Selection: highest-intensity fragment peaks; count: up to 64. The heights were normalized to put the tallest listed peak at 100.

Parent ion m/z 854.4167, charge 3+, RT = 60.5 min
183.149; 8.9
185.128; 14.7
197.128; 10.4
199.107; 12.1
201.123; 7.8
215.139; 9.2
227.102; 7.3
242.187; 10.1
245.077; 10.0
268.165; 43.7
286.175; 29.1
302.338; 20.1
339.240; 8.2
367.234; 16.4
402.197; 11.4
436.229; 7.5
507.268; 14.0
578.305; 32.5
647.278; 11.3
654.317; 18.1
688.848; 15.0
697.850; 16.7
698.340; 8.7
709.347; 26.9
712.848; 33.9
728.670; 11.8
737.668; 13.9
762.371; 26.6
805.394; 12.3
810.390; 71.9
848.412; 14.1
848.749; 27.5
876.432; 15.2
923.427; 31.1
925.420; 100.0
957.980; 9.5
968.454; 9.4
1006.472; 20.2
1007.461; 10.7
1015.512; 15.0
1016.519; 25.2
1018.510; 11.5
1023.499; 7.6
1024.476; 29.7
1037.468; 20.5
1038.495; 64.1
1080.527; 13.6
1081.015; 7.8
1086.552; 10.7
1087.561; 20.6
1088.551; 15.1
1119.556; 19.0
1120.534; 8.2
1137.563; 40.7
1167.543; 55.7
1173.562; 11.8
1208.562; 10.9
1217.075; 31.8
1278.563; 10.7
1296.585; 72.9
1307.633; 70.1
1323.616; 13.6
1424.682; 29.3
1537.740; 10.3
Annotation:
  197.13 internal LT-H2O
  199.11 b2-NH3
  215.14 internal LT
  242.19 internal IK
  402.20 b4
  436.23 y3
  507.27 y4
  578.31 y5
  647.28 b6
  688.85 b12-H2O^2
  697.85 b12^2
  709.35 y6
  712.85 y12^2
  762.37 b13^2
  810.39 y7
  848.41 parent-H2O^3
  848.75 parent-NH3^3
  876.43 b15^2
  923.43 b8
  925.42 y8
  957.98 y16^2
  1006.47 b9-H2O
  1007.46 b9-NH3
  1023.50 y17^2
  1024.48 b9
  1038.50 y9
  1080.53 y18^2
  1119.56 b10-H2O
  1120.53 b20^2
  1137.56 b10
  1167.54 y10
  1173.56 y20^2
  1208.56 y21-NH3^2
  1217.08 y21^2
  1278.56 y11-H2O
  1296.59 y11
  1424.68 y12
Call: KSADNMYLTIKEEIDTMAANFR - 99%
Chemical formula: C110H177N29O37S2
Calculated mass: 2560.2302 Da
Mass error: -0.7 ppm
Bonds covered: 18 of 21
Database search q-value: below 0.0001
Precursor neutral mass: 2560.228 Da
Order taken from the database: A3-D4, Y7-L8, F21-R22

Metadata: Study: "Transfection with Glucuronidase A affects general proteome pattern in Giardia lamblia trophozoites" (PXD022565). The sample was sourced from Giardia duodenalis assemblage B. For digestion, trypsin was used. Spectra were recorded on Q Exactive HF using HCD fragmentation.